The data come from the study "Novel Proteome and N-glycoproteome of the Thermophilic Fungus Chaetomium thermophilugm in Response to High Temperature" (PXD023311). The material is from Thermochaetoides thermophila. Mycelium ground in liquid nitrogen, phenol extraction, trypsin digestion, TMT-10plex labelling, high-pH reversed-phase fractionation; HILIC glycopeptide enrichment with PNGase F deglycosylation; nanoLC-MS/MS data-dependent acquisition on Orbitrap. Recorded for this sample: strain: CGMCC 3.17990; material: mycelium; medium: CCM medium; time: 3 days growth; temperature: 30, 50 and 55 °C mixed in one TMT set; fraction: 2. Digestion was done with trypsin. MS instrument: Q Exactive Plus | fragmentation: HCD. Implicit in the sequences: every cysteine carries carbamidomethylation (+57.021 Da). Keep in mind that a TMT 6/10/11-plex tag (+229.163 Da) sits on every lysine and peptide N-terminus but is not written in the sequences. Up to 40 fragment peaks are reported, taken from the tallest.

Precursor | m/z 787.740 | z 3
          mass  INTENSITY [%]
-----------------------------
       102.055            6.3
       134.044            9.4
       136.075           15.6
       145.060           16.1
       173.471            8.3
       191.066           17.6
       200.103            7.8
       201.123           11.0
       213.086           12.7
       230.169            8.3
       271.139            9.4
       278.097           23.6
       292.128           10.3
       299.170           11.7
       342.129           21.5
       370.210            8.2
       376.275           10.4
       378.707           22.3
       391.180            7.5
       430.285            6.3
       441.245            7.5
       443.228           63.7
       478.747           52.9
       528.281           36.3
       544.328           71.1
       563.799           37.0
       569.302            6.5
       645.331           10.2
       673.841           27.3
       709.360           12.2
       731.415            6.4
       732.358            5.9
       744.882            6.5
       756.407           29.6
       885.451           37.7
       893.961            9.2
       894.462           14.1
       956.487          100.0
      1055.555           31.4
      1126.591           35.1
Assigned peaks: b7 at 956.487, b3 at 544.328, b6 at 885.451, b9 at 1126.591, b8 at 1055.555, b5 at 756.407, y3 at 278.097, int. PDE at 342.129, y2 at 191.066, int. SG at 145.060, imm(Y) at 136.075, int. PD at 213.086, int. AVQ at 299.170, int. LS at 201.123, int. AYG at 292.128, y1 at 134.044, int. QAA at 271.139, whole tag at 230.169, int. AAVQ at 370.210, int. QA at 200.103, y4 at 391.180, b2 at 430.285, imm(E) at 102.055
ID: SINPDEAVAYGAAVQAAILSGD - 0.99
PTMs: only the fixed ones; Formula: C100[13C]4H166N25[15N]O36; Theoretical neutral mass: 2360.2063 Da; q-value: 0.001; Order taken from the database: S1-I2, P4-D5, Y10-I18